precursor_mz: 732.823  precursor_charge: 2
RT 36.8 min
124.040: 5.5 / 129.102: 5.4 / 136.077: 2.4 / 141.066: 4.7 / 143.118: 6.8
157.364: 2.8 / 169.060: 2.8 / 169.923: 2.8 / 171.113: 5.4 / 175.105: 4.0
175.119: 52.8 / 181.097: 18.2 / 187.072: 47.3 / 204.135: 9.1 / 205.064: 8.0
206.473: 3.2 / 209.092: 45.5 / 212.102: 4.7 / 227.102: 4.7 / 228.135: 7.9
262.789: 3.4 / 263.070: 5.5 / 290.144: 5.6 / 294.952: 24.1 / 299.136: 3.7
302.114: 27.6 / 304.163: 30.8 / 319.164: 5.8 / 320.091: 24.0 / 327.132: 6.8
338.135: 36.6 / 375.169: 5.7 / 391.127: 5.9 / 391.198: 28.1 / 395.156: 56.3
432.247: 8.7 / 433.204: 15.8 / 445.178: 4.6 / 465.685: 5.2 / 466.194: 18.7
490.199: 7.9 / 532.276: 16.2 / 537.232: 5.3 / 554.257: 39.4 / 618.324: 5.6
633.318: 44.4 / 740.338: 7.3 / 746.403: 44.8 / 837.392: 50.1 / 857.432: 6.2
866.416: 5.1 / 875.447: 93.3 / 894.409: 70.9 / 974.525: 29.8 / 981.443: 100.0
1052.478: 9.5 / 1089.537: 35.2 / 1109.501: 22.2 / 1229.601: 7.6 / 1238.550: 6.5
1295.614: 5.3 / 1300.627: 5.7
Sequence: EPEGASGPWYTDR
Chance of being right: 99%
PTMs: none; Monoisotopic mass: 1463.6317 Da; Matched intensity: 52%; Backbone bonds with an ion: 11 of 12; Protein: Sodium-coupled neutral amino acid transporter 7 (SLC38A7, Q9NVC3); Location: 164-176; Organism: Homo sapiens; Observed mass: 1463.631 Da
Peak identities:
124.040: 5.5 (?) / 129.102: 5.4 (?) / 136.077: 2.4 (immonium Y) / 141.066: 4.7 (?) / 143.118: 6.8 (?)
157.364: 2.8 (?) / 169.060: 2.8 (internal EG-H2O) / 169.923: 2.8 (?) / 171.113: 5.4 (?) / 175.105: 4.0 (?)
175.119: 52.8 (y1) / 181.097: 18.2 (?) / 187.072: 47.3 (internal EG) / 204.135: 9.1 (?) / 205.064: 8.0 (?)
206.473: 3.2 (?) / 209.092: 45.5 (b2-H2O) / 212.102: 4.7 (?) / 227.102: 4.7 (b2) / 228.135: 7.9 (?)
262.789: 3.4 (?) / 263.070: 5.5 (?) / 290.144: 5.6 (y2) / 294.952: 24.1 (?) / 299.136: 3.7 (?)
302.114: 27.6 (?) / 304.163: 30.8 (?) / 319.164: 5.8 (?) / 320.091: 24.0 (?) / 327.132: 6.8 (?)
338.135: 36.6 (b3-H2O) / 375.169: 5.7 (?) / 391.127: 5.9 (?) / 391.198: 28.1 (y3) / 395.156: 56.3 (b4-H2O)
432.247: 8.7 (?) / 433.204: 15.8 (?) / 445.178: 4.6 (?) / 465.685: 5.2 (?) / 466.194: 18.7 (b5-H2O)
490.199: 7.9 (?) / 532.276: 16.2 (?) / 537.232: 5.3 (y4-NH3) / 554.257: 39.4 (y4) / 618.324: 5.6 (?)
633.318: 44.4 (?) / 740.338: 7.3 (y5) / 746.403: 44.8 (?) / 837.392: 50.1 (y6) / 857.432: 6.2 (?)
866.416: 5.1 (?) / 875.447: 93.3 (?) / 894.409: 70.9 (y7) / 974.525: 29.8 (?) / 981.443: 100.0 (y8)
1052.478: 9.5 (y9) / 1089.537: 35.2 (?) / 1109.501: 22.2 (y10) / 1229.601: 7.6 (?) / 1238.550: 6.5 (y11)
1295.614: 5.3 (?) / 1300.627: 5.7 (?)

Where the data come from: Sample from Homo sapiens. Digestion protease: trypsin. The peptide ions were fragmented by HCD.